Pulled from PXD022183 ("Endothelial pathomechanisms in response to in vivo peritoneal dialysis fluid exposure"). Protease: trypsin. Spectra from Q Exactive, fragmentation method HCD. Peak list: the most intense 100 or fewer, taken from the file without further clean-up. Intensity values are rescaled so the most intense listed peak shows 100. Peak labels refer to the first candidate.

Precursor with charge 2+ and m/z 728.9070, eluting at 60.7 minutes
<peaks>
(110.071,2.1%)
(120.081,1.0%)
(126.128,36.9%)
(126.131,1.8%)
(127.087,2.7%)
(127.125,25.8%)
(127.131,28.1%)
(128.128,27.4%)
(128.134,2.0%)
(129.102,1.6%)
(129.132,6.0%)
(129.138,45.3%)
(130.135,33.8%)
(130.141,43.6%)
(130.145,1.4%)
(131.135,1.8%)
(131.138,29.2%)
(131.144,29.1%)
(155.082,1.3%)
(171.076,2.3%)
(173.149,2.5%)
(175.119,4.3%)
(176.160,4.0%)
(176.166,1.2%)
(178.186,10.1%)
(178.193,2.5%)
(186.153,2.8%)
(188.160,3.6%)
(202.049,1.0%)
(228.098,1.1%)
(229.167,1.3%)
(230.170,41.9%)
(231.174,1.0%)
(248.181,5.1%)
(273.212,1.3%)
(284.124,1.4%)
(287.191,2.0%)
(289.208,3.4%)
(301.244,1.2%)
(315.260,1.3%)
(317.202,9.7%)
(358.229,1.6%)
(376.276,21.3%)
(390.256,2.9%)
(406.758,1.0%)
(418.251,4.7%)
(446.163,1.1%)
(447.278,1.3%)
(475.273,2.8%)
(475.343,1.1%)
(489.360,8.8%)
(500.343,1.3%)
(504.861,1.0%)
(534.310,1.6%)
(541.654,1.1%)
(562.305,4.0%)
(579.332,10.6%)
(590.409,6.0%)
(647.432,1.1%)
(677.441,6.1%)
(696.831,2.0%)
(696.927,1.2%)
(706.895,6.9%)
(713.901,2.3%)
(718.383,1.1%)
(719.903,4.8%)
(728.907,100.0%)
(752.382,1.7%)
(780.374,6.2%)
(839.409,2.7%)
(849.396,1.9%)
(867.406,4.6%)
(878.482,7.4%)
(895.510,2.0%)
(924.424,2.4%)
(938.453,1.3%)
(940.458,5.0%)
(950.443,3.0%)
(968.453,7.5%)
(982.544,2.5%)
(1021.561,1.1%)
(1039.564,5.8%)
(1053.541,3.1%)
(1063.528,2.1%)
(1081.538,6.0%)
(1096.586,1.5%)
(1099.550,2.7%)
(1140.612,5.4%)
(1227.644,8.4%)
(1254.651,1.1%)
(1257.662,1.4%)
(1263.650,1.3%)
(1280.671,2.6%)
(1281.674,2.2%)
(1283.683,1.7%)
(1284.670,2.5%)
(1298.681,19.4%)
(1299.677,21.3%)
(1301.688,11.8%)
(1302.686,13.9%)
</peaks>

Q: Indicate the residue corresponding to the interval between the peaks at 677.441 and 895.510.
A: Delta = 218.069; match: tryptophan (W) with dioxidation (residue mass 218.069).

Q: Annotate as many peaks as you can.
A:
mz,ion
376.276,y1 +K(+229.16)
489.360,y2 +L
590.409,y3 +T
677.441,y4 +S
895.510,y5 +W(+31.99)
982.544,y6 +S
1039.564,y7 +G
1140.612,y8 +T
317.202,b1 +(+229.16)-S
418.251,b2 +T
475.273,b3 +G
562.305,b4 +S
780.374,b5 +W(+31.99)
867.406,b6 +S
968.453,b7 +T
1081.538,b8 +L
878.482,y5-NH3
1021.561,y7-H2O
849.396,b6-H2O
950.443,b7-H2O
1063.528,b8-H2O
289.208,a1
390.256,a2
447.278,a3
534.310,a4
752.382,a5
839.409,a6
940.458,a7
1053.541,a8
719.903,p-H2O²⁺
728.907,p²⁺
230.170,whole tag
126.128,tag reporter
126.131,tag reporter
127.125,tag reporter
127.131,tag reporter
128.128,tag reporter
128.134,tag reporter
129.132,tag reporter
129.138,tag reporter
130.135,tag reporter
130.141,tag reporter
130.145,tag reporter
131.135,tag reporter
131.138,tag reporter
131.144,tag reporter
231.174,whole tag 13C

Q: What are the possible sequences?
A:
#1 (+229.16)-STGSW(+31.99)STLK(+229.16) (high)

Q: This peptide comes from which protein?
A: Complement factor B (CFB, P00751), residues 78 to 86.

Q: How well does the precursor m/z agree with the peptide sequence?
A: By calculation the m/z is 728.9060, which means an error of +1.3 ppm.